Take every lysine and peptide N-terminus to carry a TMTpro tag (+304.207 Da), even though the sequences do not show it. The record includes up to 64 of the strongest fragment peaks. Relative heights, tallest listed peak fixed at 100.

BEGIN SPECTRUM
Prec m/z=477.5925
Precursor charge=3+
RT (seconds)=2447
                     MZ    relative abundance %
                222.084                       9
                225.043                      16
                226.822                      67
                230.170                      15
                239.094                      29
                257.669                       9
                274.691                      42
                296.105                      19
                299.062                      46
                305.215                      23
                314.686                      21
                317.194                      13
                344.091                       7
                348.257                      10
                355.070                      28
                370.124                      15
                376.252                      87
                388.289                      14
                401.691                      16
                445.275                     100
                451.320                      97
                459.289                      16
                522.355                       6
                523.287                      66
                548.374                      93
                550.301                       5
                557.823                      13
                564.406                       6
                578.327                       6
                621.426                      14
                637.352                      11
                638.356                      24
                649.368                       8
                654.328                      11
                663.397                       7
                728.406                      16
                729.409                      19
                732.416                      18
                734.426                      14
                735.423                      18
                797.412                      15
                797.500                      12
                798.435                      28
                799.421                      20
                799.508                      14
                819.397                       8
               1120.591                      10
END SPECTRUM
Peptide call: AM(ox)MNDPK - 0.98
Mods: oxidation on M2
Chemical formula: C48[13C]14H105N11[15N]4O18S2
Bonds covered: 6 of 6
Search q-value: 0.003
Protein match: RNA signal recognition particle (ybaA, Q6MH99)
Species: Bdellovibrio bacteriovorus
Precursor neutral mass: 1429.756 Da
Fragment assignments: 274.691 is y(2)^2+; 305.215 is cleaved tag; 348.257 is a(1); 376.252 is b(1); 451.320 is y(1); 459.289 is b(2)-CH4SO; 523.287 is b(2); 548.374 is y(2); 654.328 is b(3); 663.397 is y(3); 819.397 is b(5)-CH4SO

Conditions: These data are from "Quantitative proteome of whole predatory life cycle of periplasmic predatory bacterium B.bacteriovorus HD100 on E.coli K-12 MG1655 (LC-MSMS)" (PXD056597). The specimen is from Bdellovibrio bacteriovorus HD100. Experimental condition: strain: HD100 and K-12 MG1655; material: cell pellet; genotype: wild type; medium: Ca/HEPES buffer. Cleavage enzyme: trypsin. What were the spectra measured on? Orbitrap Fusion Lumos.